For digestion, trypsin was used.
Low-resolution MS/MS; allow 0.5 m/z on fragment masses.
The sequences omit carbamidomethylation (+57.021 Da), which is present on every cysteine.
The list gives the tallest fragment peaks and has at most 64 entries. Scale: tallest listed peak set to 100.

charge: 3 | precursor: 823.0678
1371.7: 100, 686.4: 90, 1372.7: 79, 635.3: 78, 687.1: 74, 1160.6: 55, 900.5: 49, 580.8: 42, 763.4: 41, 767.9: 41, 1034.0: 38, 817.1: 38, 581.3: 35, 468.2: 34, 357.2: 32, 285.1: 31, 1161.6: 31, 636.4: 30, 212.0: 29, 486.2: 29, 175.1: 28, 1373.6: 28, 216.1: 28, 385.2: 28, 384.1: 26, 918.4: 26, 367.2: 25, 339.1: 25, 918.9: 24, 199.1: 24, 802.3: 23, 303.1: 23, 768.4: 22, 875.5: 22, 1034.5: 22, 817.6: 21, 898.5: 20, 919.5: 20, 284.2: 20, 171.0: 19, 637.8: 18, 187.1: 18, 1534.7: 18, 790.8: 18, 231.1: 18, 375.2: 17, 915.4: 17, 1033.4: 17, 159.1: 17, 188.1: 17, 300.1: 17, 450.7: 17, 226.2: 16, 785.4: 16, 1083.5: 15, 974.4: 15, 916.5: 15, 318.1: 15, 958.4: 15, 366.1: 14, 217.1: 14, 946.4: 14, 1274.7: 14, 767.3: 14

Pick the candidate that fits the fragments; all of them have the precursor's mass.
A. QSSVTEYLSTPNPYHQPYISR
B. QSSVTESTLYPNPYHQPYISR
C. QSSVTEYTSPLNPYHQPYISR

The answer is QSSVTESTLYPNPYHQPYISR, option B.

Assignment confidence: 99%
Interpreted peaks: 175.1 (y1), 375.2 (y3), 635.3 (y5), 318.1 (y5++), 763.4 (y6), 900.5 (y7), 450.7 (y7++), 1160.6 (y9), 580.8 (y9++), 1274.7 (y10), 637.8 (y10++), 1371.7 (y11), 686.4 (y11++), 1534.7 (y12), 767.9 (y12++), 918.4 (y15++), 1034.0 (y17++), 1083.5 (y18++), 216.1 (b2), 303.1 (b3), 357.2 (y3-H2O), 199.1 (b2-NH3), 285.1 (b3-H2O), 384.1 (b4-H2O), 385.2 (b4-NH3), 486.2 (b5-NH3), 802.3 (b8-H2O), 915.4 (b9-H2O), 817.1 (precursor-H2O+++), 636.4 (y5 iso1), 1161.6 (y9 iso1), 1372.7 (y11 iso1)